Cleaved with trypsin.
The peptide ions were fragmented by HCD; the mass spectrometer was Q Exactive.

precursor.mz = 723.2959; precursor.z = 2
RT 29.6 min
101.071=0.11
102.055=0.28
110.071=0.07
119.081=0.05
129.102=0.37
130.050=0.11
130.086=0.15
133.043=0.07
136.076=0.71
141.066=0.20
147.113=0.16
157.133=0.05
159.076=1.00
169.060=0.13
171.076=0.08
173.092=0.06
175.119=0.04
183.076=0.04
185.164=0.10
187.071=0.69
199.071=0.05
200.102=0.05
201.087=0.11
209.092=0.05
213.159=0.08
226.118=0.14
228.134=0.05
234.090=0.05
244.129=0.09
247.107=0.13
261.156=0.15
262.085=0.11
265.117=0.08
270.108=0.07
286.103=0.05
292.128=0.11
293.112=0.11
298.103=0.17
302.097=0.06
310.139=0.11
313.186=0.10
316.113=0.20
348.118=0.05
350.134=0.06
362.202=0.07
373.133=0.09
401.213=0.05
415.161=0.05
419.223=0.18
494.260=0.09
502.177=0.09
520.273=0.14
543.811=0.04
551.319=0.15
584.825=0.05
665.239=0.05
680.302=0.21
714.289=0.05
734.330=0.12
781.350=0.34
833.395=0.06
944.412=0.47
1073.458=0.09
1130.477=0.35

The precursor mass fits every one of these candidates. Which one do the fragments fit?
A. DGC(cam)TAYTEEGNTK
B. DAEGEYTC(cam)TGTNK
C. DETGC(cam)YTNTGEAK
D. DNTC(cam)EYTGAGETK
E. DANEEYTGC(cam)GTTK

It is B, DAEGEYTC(cam)TGTNK.

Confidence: near certain
Peak annotations: 102.06 is imm(E); 129.10 is y(1)-H2O; 130.09 is y(1)-NH3; 133.04 is imm(C(cam)); 136.08 is imm(Y); 147.11 is y(1); 159.08 is a(2); 169.06 is b(2)-H2O; 173.09 is internal AE-CO; 183.08 is internal AE-H2O; 187.07 is b(2); 201.09 is internal AE; 234.09 is internal TC(cam)-CO; 244.13 is y(2)-NH3; 247.11 is internal YT-H2O; 261.16 is y(2); 262.09 is internal TC(cam); 265.12 is internal YT; 293.11 is internal EY; 298.10 is b(3)-H2O; 316.11 is b(3); 350.13 is internal GEY; 362.20 is y(3); 373.13 is b(4); 401.21 is y(4)-H2O; 419.22 is y(4); 502.18 is b(5); 520.27 is y(5); 665.24 is b(6); 680.30 is y(6); 714.29 is precursor-H2O++; 781.35 is y(7); 944.41 is y(8); 1073.46 is y(9); 1130.48 is y(10)